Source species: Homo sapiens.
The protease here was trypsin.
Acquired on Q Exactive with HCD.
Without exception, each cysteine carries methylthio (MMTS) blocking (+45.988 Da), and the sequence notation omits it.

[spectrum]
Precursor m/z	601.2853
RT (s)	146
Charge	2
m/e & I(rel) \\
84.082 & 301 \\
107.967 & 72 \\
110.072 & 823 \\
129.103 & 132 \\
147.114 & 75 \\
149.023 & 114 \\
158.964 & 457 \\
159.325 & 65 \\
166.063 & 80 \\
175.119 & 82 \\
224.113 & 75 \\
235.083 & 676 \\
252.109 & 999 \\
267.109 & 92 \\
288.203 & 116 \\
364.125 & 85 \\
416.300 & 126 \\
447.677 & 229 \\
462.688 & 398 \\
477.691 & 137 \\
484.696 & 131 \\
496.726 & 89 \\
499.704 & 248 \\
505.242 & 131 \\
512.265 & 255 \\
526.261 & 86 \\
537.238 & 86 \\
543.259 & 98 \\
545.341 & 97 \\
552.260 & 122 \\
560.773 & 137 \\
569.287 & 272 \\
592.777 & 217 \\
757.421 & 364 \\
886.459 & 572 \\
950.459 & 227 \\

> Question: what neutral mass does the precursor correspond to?
1200.556 Da, i.e. (m/z − 1.00728) × 2.

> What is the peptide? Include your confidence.
* NHEM[+15.9949]EEIRK - 0.98

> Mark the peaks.
84.082 is imm(K-NH3), 110.072 is imm(H), 129.103 is y1-H2O, 147.114 is y1, 224.113 is a2, 235.083 is b2-NH3, 252.109 is b2, 267.109 is int. HE, 364.125 is b3-NH3, 416.300 is y3, 545.341 is y4, 569.287 is parent-CH4SO²⁺, 592.777 is parent-NH3²⁺, 757.421 is y6-CH4SO, 886.459 is y7-CH4SO, 950.459 is y7

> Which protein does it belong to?
Structural maintenance of chromosomes protein 1A (SMC1A, Q14683), residues 888 to 896.

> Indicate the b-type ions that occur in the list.
b2.